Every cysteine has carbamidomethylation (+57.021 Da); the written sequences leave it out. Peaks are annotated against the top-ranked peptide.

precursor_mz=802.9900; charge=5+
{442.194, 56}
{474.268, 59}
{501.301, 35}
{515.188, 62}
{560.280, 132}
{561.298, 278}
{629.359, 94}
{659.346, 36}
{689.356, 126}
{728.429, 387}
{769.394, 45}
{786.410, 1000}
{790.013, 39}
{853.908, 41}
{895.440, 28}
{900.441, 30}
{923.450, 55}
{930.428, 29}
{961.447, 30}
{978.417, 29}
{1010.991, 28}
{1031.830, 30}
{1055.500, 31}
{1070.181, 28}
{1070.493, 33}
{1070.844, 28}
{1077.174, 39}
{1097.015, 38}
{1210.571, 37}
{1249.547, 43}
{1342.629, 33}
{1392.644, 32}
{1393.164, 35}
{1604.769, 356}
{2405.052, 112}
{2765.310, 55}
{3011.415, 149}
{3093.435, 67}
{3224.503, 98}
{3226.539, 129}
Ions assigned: {"474.268": "y4", "561.298": "y5 +S", "689.356": "y6 +Q", "786.410": "y7 +P", "501.301": "b5", "629.359": "b7 +AG", "728.429": "b8 +V", "1210.571": "y11-NH3", "3093.435": "b28-H2O", "442.194": "PETN internal", "515.188": "PCQE internal"}
Rank 1: KATTVAGVPCQEWAAQEPHHHSIFTPETNPQSGLER
Confidence in the match: 90%
Modifications: only the fixed ones
Calculated mass: 4009.9129 Da
Share of listed intensity explained: 55%
Bond coverage: 7 of 35
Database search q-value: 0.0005

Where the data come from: Enzyme: trypsin. The mass spectrometer used for acquisition was Q Exactive Plus.